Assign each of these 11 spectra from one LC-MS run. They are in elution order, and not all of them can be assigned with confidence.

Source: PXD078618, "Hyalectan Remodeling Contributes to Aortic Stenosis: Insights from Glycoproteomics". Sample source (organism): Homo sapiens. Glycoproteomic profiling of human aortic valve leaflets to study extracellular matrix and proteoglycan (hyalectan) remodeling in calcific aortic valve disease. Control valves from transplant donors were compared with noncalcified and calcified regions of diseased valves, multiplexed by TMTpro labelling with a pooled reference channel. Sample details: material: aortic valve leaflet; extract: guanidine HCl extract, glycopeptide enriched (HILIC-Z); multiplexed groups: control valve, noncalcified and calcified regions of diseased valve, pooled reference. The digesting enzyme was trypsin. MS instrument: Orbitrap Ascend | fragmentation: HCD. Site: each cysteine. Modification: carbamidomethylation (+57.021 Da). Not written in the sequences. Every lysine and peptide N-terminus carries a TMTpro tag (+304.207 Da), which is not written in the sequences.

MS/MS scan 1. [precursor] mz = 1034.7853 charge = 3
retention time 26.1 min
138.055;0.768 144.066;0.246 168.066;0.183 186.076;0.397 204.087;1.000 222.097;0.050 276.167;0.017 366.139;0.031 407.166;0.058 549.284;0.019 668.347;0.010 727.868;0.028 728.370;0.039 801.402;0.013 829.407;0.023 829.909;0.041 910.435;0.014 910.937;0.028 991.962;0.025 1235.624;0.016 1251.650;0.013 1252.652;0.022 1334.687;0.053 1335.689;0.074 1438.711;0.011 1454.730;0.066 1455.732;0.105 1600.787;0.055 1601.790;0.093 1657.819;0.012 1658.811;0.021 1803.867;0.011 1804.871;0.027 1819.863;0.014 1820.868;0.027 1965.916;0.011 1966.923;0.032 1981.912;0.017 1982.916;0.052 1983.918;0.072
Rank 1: EDALN(+1850.69)ETR 90%
Monoisotopic mass: 3101.3354 Da
Order taken from the database: E1-D2, A3-E6, T7-R8
Explained peaks:
  276.17 y2
  549.28 b2
  138.06 HexNAc fragment oxonium
  144.07 HexNAc fragment oxonium
  168.07 HexNAc-2H2O oxonium
  186.08 HexNAc-H2O oxonium
  204.09 HexNAc oxonium
  366.14 HexHexNAc oxonium
  727.87 Y1(2+)
  829.41 Y2(2+)
  910.44 Y3(2+)
  1251.65 Y0
  1454.73 Y1
  1600.79 Y1+Fuc
  1657.82 Y2
  1803.87 Y2+Fuc
  1819.86 Y3
  1981.91 Y4
  728.37 Y1(2+) 13C
  829.91 Y2(2+) 13C
  910.94 Y3(2+) 13C
  1455.73 Y1 13C
  1601.79 Y1+Fuc 13C
  1658.81 Y2 13C
  1820.87 Y3 13C

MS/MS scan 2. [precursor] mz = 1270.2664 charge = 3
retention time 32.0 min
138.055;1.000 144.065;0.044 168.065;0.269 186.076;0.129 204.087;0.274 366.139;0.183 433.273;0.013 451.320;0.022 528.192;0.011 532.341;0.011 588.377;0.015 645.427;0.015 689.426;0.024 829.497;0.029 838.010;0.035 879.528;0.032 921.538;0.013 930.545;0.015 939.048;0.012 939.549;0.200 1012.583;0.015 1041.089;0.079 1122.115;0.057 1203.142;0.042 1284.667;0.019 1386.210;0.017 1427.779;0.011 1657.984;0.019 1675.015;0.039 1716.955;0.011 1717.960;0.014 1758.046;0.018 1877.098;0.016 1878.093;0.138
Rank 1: QVIQN(+2133.77)VTHK 90%
Monoisotopic mass: 3807.7791 Da
Order taken from the database: Q4-V6
Explained peaks:
  451.32 y1
  588.38 y2
  689.43 y3
  433.27 b1
  532.34 b2
  645.43 b3
  1012.58 y6-18
  138.06 HexNAc fragment oxonium
  144.07 HexNAc fragment oxonium
  168.07 HexNAc-2H2O oxonium
  186.08 HexNAc-H2O oxonium
  204.09 HexNAc oxonium
  366.14 HexHexNAc oxonium
  528.19 Hex2HexNAc oxonium
  838.01 Y0(2+)
  939.55 Y1(2+)
  1041.09 Y2(2+)
  1122.12 Y3(2+)
  1203.14 Y4(2+)
  1675.02 Y0
  1878.09 Y1

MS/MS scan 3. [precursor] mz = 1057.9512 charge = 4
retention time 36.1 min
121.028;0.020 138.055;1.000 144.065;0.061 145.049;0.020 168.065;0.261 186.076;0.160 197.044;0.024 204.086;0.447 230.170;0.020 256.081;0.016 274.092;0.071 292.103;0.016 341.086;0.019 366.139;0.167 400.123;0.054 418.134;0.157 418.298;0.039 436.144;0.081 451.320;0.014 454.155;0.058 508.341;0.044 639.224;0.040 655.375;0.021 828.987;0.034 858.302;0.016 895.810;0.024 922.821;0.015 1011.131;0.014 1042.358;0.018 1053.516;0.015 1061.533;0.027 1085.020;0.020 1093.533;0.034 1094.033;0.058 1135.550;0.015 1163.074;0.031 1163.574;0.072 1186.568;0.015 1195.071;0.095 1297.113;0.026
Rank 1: ISEEN(+2042.72)ETTCYM(+15.99)GK 90%
Monoisotopic mass: 4227.7724 Da
Order taken from the database: S2-Y10
Explained peaks:
  451.32 y1
  508.34 y2
  655.38 y3
  418.30 b1
  138.06 HexNAc fragment oxonium
  144.07 HexNAc fragment oxonium
  168.07 HexNAc-2H2O oxonium
  186.08 HexNAc-H2O oxonium
  204.09 HexNAc oxonium
  274.09 NeuAc-H2O oxonium
  292.10 NeuAc oxonium
  366.14 HexHexNAc oxonium
  1093.53 Y0(2+)
  1195.07 Y1(2+)
  1094.03 Y0(2+) 13C

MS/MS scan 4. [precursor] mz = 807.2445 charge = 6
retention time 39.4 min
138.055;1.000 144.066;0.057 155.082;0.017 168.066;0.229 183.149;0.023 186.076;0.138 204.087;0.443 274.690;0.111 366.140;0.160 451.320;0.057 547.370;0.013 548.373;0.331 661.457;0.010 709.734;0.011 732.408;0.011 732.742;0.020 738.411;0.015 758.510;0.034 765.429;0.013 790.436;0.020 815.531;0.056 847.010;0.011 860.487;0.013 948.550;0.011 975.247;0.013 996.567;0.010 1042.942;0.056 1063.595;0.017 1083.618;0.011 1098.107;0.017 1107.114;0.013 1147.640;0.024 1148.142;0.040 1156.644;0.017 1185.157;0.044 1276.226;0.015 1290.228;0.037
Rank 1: KLHINHNNLTESVGPLPK plus an N-glycan near 1915 Da; its composition is open 90%
Explained peaks:
  451.32 y1
  548.37 y2
  274.69 y2(2+)
  661.46 y3
  758.51 y4
  815.53 y5
  847.01 b9(2+)
  1083.62 b14(2+)
  996.57 b12-18(2+)
  138.06 HexNAc fragment oxonium
  144.07 HexNAc fragment oxonium
  168.07 HexNAc-2H2O oxonium
  186.08 HexNAc-H2O oxonium
  204.09 HexNAc oxonium
  366.14 HexHexNAc oxonium
  975.25 Y0(3+)
  1042.94 Y1(3+)
  155.08 internal GP

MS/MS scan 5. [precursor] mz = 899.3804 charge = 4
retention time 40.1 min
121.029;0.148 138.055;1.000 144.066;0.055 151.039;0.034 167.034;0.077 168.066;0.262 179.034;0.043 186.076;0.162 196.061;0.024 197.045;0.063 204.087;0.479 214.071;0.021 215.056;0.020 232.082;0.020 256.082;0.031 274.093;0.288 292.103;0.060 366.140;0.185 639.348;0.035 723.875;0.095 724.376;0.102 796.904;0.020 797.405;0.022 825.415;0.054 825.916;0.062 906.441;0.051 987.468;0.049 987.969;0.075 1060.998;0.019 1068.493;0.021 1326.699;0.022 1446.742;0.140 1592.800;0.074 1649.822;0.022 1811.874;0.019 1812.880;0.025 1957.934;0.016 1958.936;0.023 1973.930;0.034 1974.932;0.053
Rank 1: no reliable match

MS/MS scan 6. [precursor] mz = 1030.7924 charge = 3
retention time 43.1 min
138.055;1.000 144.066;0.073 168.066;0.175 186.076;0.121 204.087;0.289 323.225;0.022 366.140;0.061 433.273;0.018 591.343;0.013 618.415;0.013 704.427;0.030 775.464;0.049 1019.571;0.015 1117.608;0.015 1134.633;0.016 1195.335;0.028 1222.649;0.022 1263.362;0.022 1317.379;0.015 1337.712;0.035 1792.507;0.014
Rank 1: SIINATDP carrying about 1956 Da of N-glycan of unsettled composition 90%
Explained peaks:
  618.42 b3
  1019.57 b7
  138.06 HexNAc fragment oxonium
  144.07 HexNAc fragment oxonium
  168.07 HexNAc-2H2O oxonium
  186.08 HexNAc-H2O oxonium
  204.09 HexNAc oxonium
  366.14 HexHexNAc oxonium
  1134.63 Y0
  1337.71 Y1

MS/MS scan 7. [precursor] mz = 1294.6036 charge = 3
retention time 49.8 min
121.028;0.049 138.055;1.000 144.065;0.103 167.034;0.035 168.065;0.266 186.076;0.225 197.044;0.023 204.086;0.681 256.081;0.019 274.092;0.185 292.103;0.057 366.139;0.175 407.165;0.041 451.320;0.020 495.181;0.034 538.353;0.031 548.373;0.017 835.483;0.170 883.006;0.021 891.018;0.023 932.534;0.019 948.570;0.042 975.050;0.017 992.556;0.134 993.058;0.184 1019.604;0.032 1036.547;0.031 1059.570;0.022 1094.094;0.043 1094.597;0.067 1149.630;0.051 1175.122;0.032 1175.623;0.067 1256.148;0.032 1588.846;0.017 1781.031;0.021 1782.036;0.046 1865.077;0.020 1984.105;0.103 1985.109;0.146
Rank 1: NETLALPAESK carrying about 2101 Da of N-glycan of unsettled composition 90%
Explained peaks:
  451.32 y1
  538.35 y2
  835.48 y5
  948.57 y6
  1019.60 y7
  138.06 HexNAc fragment oxonium
  144.07 HexNAc fragment oxonium
  168.07 HexNAc-2H2O oxonium
  186.08 HexNAc-H2O oxonium
  204.09 HexNAc oxonium
  274.09 NeuAc-H2O oxonium
  292.10 NeuAc oxonium
  366.14 HexHexNAc oxonium
  891.02 Y0(2+)
  992.56 Y1(2+)
  1094.09 Y2(2+)
  1175.12 Y3(2+)
  1256.15 Y4(2+)
  1781.03 Y0
  1984.11 Y1
  993.06 Y1(2+) 13C
  1094.60 Y2(2+) 13C
  1175.62 Y3(2+) 13C
  1985.11 Y1 13C

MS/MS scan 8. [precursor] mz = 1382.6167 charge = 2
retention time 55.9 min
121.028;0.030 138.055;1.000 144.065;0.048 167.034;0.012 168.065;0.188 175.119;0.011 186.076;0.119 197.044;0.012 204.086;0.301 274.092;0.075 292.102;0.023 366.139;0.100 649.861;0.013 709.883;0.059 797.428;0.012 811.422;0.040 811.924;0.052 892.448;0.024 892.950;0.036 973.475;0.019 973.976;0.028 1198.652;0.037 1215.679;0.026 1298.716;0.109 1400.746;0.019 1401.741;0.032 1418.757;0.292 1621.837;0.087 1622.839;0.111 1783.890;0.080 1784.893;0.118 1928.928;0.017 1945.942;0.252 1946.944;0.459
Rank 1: N(+1548.54)GSLFAFR 90%
Monoisotopic mass: 2763.2181 Da
Order taken from the database: G2-F7
Explained peaks:
  175.12 y1
  797.43 y7
  138.06 HexNAc fragment oxonium
  144.07 HexNAc fragment oxonium
  168.07 HexNAc-2H2O oxonium
  186.08 HexNAc-H2O oxonium
  204.09 HexNAc oxonium
  274.09 NeuAc-H2O oxonium
  292.10 NeuAc oxonium
  366.14 HexHexNAc oxonium
  709.88 Y1(2+)
  811.42 Y2(2+)
  892.45 Y3(2+)
  973.48 Y4(2+)
  1215.68 Y0
  1418.76 Y1
  1621.84 Y2
  1783.89 Y3
  1945.94 Y4
  811.92 Y2(2+) 13C
  892.95 Y3(2+) 13C
  973.98 Y4(2+) 13C
  1622.84 Y2 13C
  1784.89 Y3 13C
  1946.94 Y4 13C

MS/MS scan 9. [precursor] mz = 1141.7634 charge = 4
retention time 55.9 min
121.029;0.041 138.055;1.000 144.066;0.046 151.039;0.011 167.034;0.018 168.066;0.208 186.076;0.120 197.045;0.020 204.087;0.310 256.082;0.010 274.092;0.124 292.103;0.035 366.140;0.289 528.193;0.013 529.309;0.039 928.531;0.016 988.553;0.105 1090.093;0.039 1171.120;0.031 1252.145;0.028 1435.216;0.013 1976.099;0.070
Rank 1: unassigned

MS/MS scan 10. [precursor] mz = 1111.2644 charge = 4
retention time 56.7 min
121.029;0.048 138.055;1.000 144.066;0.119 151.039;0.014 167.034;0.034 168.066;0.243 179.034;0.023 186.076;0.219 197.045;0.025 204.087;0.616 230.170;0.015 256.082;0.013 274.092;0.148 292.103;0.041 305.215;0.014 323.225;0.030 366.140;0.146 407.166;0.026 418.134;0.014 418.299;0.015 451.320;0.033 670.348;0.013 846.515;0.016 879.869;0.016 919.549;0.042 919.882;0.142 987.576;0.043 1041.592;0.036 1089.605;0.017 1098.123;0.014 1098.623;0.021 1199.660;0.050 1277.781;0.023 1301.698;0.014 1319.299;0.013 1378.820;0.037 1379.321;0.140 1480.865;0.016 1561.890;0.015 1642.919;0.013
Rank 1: LEHLYLNN(+2245.80)NSIEK with an M+1 precursor 90%
Monoisotopic mass: 4440.0233 Da
Order taken from the database: E2-N8, N9-E12
Explained peaks:
  451.32 y1
  418.30 b1
  1301.70 b8
  138.06 HexNAc fragment oxonium
  144.07 HexNAc fragment oxonium
  168.07 HexNAc-2H2O oxonium
  186.08 HexNAc-H2O oxonium
  204.09 HexNAc oxonium
  274.09 NeuAc-H2O oxonium
  292.10 NeuAc oxonium
  366.14 HexHexNAc oxonium
  1098.12 Y0(2+)
  1199.66 Y1(2+)
  305.22 whole tag
  1098.62 Y0(2+) 13C

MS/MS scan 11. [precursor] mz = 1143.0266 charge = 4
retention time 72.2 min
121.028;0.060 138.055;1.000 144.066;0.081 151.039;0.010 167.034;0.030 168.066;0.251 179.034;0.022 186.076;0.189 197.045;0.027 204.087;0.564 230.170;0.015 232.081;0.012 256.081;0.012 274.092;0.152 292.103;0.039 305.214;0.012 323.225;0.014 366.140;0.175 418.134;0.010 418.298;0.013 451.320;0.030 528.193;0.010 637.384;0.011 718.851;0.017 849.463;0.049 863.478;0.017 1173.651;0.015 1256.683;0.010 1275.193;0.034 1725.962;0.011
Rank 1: unassigned